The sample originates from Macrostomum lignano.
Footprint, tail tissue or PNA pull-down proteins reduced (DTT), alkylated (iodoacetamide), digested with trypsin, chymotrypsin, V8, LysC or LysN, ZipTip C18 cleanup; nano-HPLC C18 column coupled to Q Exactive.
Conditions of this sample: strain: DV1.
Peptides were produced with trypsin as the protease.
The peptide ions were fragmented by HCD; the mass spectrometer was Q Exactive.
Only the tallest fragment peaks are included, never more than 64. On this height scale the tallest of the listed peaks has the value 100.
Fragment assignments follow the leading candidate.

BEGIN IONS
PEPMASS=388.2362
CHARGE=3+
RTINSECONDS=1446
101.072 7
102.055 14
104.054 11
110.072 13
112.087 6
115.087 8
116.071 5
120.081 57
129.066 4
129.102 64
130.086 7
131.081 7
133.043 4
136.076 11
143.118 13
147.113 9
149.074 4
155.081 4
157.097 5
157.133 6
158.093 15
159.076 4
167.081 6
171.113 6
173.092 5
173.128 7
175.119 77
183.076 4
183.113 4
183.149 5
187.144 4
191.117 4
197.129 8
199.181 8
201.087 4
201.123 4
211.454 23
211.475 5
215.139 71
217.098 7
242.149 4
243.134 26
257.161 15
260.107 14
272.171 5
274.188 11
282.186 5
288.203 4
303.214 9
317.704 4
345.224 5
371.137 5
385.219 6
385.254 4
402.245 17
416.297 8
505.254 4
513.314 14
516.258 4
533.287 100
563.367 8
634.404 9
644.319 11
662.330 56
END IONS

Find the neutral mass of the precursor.
It comes to 1161.687 Da, via (m/z − 1.00728) × 3.

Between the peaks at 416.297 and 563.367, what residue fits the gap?
The residue mass of phenylalanine (F) is 147.068, which matches the gap of 147.070.

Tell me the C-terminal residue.
R = arginine.

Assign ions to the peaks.
- y1 +R, 175.119
- y2 +K, 303.214
- y3 +L, 416.297
- y4 +F, 563.367
- y4^2, 282.186
- y5 +A, 634.404
- y5^2, 317.704
- y1-NH3, 158.093
- AVA internal, 242.149
- imm(E), 102.055
- imm(R-NH3), 112.087
- imm(F), 120.081

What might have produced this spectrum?
TKEAVAFLKR [confident]

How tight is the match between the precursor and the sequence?
Taking 388.2363 as the calculated m/z, the error equals -0.2 ppm.

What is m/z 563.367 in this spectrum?
Ion: y4. m/z: 563.367. Corresponds to the last 4 residues (FLKR), charge 1+.

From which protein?
Ribos_L4_asso_C domain-containing protein (A0A1I8HA19), residues 26 to 35; number of other genes with the same peptide: 8.

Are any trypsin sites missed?
2: after K2 and K9.